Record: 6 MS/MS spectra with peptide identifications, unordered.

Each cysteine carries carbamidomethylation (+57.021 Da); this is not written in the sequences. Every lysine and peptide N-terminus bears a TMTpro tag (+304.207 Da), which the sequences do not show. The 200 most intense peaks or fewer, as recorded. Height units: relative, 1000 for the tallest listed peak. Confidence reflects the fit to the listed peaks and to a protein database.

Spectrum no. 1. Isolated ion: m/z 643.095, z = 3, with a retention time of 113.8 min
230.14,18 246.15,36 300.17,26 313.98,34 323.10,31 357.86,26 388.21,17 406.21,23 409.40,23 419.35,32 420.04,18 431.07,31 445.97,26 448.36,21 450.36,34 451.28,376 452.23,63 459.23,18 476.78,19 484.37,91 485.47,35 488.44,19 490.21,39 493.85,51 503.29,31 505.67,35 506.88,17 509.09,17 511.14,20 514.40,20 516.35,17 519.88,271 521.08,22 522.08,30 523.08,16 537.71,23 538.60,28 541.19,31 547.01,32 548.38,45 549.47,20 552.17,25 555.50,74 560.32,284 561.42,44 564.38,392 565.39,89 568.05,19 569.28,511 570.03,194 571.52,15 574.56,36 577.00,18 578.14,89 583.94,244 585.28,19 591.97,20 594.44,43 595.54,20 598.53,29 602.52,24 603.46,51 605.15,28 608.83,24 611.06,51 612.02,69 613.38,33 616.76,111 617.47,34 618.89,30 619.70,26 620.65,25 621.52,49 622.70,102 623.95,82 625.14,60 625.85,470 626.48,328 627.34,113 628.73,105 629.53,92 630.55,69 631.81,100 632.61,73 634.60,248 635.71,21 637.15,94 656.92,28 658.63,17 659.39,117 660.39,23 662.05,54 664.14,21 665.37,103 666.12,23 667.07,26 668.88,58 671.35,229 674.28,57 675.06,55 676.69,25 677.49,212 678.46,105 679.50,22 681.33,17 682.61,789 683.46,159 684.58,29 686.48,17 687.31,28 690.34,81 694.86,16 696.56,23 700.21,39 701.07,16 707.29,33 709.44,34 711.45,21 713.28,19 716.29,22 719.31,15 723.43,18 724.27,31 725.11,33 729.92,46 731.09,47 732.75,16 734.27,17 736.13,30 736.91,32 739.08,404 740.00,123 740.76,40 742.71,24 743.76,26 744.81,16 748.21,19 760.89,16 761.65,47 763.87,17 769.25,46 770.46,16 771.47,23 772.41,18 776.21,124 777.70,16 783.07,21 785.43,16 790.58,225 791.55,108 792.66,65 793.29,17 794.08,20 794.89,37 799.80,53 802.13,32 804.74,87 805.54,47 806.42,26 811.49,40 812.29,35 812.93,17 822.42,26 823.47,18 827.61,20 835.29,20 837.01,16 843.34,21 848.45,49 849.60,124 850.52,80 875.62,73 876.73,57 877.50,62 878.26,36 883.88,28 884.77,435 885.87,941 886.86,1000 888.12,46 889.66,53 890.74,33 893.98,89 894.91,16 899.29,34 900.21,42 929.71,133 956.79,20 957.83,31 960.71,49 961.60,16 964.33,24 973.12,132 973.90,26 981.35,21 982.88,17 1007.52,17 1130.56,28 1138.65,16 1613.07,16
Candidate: TKEAVLLLK
Conf.: near certain
Elemental formula: C71[13C]21H162N14[15N]6O22
Cleavages seen: 7 of 8
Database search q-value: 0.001
Annotated peaks: 451.28 y1+, 564.38 y2+, 677.49 y3+, 790.58 y4+, 889.66 y5+, 960.71 y6+, 406.21 b1+, 484.37 b3++, 519.88 b4++, 569.28 b5++, 625.85 b6++, 682.61 b7++, 739.08 b8++, 659.39 y3-H2O+, 560.32 b5-H2O++, 637.15 p-H2O+++, 452.23 y1+ 13C, 565.39 y2+ 13C, 660.39 y3-H2O+ 13C, 678.46 y3+ 13C, 791.55 y4+ 13C, 890.74 y5+ 13C, 961.60 y6+ 13C

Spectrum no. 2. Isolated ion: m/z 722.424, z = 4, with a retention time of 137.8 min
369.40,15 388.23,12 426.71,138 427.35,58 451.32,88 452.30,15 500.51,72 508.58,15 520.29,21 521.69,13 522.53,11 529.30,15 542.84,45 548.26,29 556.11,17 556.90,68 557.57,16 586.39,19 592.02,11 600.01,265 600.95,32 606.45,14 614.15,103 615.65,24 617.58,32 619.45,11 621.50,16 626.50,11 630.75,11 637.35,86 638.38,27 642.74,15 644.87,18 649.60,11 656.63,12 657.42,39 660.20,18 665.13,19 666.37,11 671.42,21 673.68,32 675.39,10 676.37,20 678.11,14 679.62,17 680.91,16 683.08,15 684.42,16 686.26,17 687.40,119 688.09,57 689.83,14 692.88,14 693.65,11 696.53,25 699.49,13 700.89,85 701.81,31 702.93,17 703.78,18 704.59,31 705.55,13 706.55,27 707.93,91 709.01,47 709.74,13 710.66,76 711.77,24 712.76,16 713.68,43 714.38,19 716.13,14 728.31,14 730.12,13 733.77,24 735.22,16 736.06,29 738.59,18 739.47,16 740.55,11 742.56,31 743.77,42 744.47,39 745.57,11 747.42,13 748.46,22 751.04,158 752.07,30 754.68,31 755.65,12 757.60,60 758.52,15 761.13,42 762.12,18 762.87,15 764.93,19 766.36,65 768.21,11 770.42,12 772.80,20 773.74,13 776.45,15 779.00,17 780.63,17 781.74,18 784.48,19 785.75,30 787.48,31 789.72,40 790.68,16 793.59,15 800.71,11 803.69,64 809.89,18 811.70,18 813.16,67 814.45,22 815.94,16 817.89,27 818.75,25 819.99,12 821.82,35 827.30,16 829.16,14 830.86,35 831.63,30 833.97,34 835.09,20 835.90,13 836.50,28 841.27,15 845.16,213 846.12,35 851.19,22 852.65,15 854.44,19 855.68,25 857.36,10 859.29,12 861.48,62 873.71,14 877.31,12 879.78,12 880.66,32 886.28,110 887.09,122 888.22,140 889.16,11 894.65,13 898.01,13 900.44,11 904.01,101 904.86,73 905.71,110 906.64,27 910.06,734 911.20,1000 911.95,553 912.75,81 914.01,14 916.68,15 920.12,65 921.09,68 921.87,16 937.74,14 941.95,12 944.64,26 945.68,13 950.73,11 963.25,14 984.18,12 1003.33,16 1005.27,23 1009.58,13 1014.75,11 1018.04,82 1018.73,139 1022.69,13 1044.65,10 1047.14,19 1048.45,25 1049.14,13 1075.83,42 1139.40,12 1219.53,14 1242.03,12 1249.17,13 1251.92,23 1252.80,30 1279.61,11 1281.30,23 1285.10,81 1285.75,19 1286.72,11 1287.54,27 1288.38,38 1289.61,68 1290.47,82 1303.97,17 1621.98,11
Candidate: KDFINFISDKEWK
Conf.: near certain
Elemental formula: C111[13C]28H216N22[15N]8O34
Cleavages seen: 12 of 12
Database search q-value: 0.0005
Annotated peaks: 451.32 y1+, 637.35 y2+, 766.36 y3+, 600.01 y4++, 700.89 y6++, 757.60 y7++, 888.22 y9++, 944.64 y10++, 1018.04 y11++, 1075.83 y12++, 426.71 b2++, 614.15 b5++, 687.40 b6++, 787.48 b8++, 845.16 b9++, 707.93 b10+++, 751.04 b11+++, 452.30 y1+ 13C, 638.38 y2+ 13C

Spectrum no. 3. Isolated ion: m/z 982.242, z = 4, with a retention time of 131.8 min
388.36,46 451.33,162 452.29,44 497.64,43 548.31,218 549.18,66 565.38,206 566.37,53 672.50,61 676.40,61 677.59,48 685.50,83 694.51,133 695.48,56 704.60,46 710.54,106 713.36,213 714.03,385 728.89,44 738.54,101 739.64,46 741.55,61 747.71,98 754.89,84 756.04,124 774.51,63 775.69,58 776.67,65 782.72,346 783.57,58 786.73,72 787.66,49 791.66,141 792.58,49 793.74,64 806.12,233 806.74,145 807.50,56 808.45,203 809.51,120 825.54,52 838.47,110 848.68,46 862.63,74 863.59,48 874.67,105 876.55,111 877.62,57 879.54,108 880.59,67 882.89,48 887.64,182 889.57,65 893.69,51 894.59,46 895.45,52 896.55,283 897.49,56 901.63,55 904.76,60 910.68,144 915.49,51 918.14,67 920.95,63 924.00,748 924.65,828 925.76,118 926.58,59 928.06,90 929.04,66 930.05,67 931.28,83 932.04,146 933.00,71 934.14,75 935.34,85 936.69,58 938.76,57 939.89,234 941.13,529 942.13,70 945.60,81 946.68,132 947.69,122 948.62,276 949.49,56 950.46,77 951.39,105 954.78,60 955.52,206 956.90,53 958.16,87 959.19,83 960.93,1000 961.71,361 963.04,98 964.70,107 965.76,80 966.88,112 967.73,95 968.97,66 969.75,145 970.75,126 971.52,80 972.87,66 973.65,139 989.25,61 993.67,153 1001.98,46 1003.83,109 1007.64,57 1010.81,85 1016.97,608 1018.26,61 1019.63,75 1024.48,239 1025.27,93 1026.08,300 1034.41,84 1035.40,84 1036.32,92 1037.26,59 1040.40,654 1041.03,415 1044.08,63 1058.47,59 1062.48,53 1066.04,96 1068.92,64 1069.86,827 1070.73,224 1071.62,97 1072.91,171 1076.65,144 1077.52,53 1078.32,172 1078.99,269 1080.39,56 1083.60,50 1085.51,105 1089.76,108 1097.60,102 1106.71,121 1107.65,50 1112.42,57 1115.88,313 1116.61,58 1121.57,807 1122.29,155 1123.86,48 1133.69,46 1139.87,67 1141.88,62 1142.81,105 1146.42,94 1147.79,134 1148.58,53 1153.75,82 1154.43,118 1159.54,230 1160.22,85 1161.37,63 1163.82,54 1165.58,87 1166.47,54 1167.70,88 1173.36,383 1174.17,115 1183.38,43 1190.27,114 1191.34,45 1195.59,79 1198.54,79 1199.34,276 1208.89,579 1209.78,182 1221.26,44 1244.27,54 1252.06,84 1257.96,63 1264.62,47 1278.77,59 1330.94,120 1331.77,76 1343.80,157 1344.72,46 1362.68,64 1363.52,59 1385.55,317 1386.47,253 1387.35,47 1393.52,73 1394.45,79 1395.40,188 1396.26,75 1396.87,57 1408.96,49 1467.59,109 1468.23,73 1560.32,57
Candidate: AKWETYFDHENTVDAPFCLNANENK
Conf.: near certain
Elemental formula: C157[13C]21H264N38[15N]6O53S
Cleavages seen: 11 of 24
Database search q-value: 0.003
Annotated peaks: 451.33 y1+, 565.38 y2+, 808.45 y4+, 879.54 y5+, 993.67 y6+, 756.04 y10++, 1066.04 b12++, 1115.88 b13++, 1173.36 b14++, 782.72 b14+++, 1208.89 b15++, 1330.94 b17++, 941.13 b18+++, 1121.57 b23+++, 548.31 y2-NH3+, 694.51 y3+ or b6++, 1040.40 y23+++ or b21+++, 452.29 y1+ 13C, 549.18 y2-NH3+ 13C, 566.37 y2+ 13C, 809.51 y4+ 13C, 880.59 y5+ 13C

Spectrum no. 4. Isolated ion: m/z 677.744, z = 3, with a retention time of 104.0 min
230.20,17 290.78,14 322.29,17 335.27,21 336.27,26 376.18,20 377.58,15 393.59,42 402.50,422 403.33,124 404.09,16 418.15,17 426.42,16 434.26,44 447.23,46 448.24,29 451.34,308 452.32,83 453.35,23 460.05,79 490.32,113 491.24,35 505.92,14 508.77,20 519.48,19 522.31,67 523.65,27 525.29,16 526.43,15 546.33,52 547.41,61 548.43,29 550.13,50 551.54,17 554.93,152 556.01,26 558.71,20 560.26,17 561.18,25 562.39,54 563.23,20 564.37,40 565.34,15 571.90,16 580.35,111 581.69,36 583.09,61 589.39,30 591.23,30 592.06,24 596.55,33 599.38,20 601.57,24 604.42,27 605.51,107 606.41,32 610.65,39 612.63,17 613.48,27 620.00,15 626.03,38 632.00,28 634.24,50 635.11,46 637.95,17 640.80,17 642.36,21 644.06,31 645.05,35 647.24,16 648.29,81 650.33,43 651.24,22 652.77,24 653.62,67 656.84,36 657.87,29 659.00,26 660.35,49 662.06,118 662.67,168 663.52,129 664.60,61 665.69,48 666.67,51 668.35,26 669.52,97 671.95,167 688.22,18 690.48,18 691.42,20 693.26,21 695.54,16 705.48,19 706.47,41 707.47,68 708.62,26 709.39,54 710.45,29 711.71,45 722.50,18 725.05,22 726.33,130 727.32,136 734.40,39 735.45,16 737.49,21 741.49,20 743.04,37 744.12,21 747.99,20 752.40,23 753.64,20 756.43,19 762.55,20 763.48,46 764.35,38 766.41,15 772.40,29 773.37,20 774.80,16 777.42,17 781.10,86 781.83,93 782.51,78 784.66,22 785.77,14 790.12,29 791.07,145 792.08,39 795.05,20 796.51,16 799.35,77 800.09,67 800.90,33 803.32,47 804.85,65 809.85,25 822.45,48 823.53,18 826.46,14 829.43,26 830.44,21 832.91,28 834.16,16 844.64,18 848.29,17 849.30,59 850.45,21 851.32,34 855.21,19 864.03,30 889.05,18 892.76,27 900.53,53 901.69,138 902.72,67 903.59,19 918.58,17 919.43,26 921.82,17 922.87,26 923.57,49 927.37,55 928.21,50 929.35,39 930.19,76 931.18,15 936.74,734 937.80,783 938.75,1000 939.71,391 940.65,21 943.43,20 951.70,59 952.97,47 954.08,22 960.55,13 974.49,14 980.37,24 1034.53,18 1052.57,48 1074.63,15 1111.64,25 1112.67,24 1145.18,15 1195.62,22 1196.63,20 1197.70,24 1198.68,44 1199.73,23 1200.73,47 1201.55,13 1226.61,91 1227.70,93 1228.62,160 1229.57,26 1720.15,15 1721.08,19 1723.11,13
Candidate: ELKETLEEK
Conf.: near certain
Elemental formula: C72[13C]21H158N14[15N]6O28
Cleavages seen: 7 of 8
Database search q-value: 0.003
Annotated peaks: 451.34 y1+, 580.35 y2+, 709.39 y3+, 822.45 y4+, 923.57 y5+, 1052.57 y6+, 547.41 b2+, 490.32 b3++, 554.93 b4++, 605.51 b5++, 662.06 b6++, 726.33 b7++, 791.07 b8++, 562.39 y2-H2O+, 691.42 y3-H2O+, 781.83 b8-H2O++, 671.95 p-H2O+++, 452.32 y1+ 13C, 548.43 b2+ 13C, 563.23 y2-H2O+ 13C, 710.45 y3+ 13C, 823.53 y4+ 13C

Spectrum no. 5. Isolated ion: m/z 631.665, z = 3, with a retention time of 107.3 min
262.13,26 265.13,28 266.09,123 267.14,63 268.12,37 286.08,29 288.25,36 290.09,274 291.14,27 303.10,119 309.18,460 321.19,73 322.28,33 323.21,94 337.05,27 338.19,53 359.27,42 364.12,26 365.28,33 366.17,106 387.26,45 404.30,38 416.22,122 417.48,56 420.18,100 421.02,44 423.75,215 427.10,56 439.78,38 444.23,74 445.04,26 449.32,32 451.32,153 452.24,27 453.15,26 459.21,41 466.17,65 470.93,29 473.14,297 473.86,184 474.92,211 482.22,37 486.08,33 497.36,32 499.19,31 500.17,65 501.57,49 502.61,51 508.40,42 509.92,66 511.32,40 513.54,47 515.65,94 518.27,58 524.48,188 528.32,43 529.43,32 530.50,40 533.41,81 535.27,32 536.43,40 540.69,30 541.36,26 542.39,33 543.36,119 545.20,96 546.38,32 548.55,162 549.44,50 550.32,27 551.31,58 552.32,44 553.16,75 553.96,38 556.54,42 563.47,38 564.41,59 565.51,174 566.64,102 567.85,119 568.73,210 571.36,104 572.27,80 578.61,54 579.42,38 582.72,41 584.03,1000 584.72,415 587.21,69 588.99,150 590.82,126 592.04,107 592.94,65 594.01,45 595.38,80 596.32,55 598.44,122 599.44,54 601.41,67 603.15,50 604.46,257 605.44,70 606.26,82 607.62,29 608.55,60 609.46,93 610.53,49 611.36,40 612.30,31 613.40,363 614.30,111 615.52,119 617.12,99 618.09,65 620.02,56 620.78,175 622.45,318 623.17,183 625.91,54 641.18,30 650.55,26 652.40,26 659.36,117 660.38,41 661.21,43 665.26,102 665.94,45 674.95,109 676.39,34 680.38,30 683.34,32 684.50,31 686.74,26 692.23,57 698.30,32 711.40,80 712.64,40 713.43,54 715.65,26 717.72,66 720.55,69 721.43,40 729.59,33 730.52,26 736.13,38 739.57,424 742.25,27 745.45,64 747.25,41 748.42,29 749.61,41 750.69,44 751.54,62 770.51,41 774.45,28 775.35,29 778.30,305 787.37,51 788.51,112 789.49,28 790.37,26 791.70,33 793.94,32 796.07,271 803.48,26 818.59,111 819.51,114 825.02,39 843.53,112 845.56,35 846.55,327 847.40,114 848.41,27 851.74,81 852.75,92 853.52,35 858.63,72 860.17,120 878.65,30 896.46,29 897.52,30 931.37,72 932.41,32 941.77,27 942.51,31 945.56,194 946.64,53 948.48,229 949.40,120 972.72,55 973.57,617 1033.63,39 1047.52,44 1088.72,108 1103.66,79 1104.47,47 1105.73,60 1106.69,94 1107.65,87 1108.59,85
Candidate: GLELEVCENELQR
Conf.: very likely
Elemental formula: C73[13C]7H134N20[15N]2O28S
Cleavages seen: 10 of 12
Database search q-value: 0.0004
Annotated peaks: 416.22 y3+, 659.36 y5+, 788.51 y6+, 948.48 y7+, 474.92 y7++, 1047.52 y8+, 524.48 y8++, 588.99 y9++, 604.46 b3+, 846.55 b5+, 945.56 b6+, 1105.73 b7+, 674.95 b9++, 739.57 b10++, 796.07 b11++, 860.17 b12++, 818.59 a5+, 605.44 b3+ 13C, 660.38 y5+ 13C, 789.49 y6+ 13C, 847.40 b5+ 13C, 946.64 b6+ 13C, 949.40 y7+ 13C

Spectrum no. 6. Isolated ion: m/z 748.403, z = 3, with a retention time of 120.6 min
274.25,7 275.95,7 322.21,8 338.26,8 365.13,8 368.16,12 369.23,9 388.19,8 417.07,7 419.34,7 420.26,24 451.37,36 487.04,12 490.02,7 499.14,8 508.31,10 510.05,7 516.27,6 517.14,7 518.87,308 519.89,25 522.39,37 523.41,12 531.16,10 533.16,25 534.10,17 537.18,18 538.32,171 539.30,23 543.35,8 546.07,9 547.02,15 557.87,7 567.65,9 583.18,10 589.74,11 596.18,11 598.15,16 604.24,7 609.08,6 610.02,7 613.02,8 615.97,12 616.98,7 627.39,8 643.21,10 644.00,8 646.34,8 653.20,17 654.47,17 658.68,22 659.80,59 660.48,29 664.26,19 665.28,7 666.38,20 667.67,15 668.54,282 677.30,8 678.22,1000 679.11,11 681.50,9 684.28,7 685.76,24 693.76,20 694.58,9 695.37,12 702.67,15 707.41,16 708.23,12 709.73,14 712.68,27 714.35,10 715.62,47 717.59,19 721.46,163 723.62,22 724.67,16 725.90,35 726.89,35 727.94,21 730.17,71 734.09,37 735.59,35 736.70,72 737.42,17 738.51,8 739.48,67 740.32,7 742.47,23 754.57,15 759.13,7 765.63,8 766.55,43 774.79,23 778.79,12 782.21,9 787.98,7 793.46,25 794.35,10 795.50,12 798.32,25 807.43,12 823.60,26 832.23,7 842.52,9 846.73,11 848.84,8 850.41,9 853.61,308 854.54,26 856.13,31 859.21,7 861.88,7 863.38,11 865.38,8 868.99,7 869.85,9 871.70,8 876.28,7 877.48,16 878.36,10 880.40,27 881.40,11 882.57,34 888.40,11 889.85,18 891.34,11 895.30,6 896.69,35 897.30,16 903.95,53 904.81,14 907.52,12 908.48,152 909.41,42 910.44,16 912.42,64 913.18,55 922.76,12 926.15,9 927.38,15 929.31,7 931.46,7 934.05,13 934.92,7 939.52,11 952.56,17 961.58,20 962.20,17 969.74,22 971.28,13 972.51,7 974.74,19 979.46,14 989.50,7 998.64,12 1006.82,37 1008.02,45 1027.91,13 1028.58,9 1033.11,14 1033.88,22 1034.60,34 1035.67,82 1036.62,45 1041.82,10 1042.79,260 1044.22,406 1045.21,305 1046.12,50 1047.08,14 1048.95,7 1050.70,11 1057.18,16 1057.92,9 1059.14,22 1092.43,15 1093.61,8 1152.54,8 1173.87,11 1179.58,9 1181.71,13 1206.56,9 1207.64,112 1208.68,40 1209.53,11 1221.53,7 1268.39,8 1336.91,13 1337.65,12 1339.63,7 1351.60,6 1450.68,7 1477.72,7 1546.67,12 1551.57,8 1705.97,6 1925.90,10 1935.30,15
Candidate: DIMEDAIDNRLDSK
Conf.: near certain
Elemental formula: C82[13C]14H161N21[15N]4O33S
Cleavages seen: 8 of 13
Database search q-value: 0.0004
Annotated peaks: 451.37 y1+, 538.32 y2+, 766.55 y4+, 518.87 y6++, 668.54 y9++, 725.90 y10++, 856.13 y12++, 912.42 y13++, 420.26 b1+, 793.46 b4+, 908.48 b5+, 1207.64 b8+, 739.48 b10++, 853.61 b12++, 742.47 p-H2O+++, 539.30 y2+ 13C, 794.35 b4+ 13C, 909.41 b5+ 13C, 1208.68 b8+ 13C

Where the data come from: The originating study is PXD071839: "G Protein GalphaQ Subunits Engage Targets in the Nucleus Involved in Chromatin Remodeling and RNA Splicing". Sample from Homo sapiens. Sample details: strain: HEK293A; material: cells; extract: streptavidin pulldown of biotinylated proteins; multiplexed conditions: Galphaq(Q209L)-TurboID, Galphaq(wild type)-TurboID, TurboID-CaaX control. Cleaved with trypsin. Data were collected with CID fragmentation on Orbitrap Fusion. Fragments were measured at unit resolution, so match them within 0.5 m/z.